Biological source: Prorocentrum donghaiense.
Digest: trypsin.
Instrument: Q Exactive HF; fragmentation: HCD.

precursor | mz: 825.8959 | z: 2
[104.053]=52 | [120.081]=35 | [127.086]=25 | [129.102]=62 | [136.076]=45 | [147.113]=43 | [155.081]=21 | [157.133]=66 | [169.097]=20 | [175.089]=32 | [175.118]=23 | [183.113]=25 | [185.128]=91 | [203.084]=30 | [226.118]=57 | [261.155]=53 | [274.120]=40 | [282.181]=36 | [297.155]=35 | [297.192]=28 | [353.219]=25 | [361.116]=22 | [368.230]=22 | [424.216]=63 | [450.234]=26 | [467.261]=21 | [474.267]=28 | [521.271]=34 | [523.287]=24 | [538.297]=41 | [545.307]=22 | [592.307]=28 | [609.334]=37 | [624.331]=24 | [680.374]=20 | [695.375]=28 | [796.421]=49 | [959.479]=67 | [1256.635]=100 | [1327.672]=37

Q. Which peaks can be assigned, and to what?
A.
147.113 y1
261.155 y2
424.216 y3
523.287 y4
624.331 y5
695.375 y6
796.421 y7
959.479 y8
185.128 b2
129.102 y1-H2O
157.133 a2
175.089 int. AM-CO
203.084 int. AM
361.116 int. MDN
104.053 immonium M
120.081 immonium F
136.076 immonium Y

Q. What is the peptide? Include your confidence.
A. IAMDNFYTATVYNK
ID confidence: 0.99
Alternatives: -